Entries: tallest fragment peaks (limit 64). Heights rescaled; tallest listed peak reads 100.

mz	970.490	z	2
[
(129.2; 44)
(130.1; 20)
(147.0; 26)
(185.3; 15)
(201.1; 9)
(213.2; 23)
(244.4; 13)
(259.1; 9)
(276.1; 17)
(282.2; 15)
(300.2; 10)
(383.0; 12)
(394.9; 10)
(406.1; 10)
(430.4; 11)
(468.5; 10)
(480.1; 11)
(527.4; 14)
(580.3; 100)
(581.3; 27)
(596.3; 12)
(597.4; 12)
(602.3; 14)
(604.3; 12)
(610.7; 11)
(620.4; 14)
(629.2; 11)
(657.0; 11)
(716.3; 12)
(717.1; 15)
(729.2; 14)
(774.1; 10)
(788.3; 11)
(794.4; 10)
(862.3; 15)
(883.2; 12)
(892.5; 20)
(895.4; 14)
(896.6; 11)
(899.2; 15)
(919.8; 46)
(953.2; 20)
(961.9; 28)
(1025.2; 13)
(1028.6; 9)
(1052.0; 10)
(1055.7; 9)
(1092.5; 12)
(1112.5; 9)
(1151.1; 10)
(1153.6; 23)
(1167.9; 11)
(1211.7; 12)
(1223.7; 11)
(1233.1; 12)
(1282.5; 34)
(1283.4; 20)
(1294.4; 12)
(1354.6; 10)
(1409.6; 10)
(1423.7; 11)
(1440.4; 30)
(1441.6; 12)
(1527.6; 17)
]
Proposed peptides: {"VISLSSAEEETTLPHNGR": "99%"}
Modified residues: none
Theoretical neutral mass: 1938.9647 Da
Cleavages seen: 9 of 17
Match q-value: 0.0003
Measured neutral mass: 1938.965 Da
Stretches of unproven order: V1-I2, S6-A7, T12-L13, P14-R18
Annotated peaks: a2 (185.3), b2 (213.2), b3-H2O (282.2), b3 (300.2), y5 (580.3), y5 isotope (581.3), y7 (794.4), y8 (895.4), y10 (1153.6), y11 (1282.5), y11 isotope (1283.4), y13-NH3 (1423.7), y13 (1440.4), y13 isotope (1441.6), y14 (1527.6)

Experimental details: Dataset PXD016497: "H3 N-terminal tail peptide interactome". Origin (species): Xenopus laevis. Sample conditions: material: egg extract; extract: biotinylated H3.3 N-terminal tail peptide pull-down, streptavidin beads. The protein sample was treated with trypsin for digestion. Instrument: Orbitrap Fusion, HCD. Fragment tolerance: 0.5 m/z.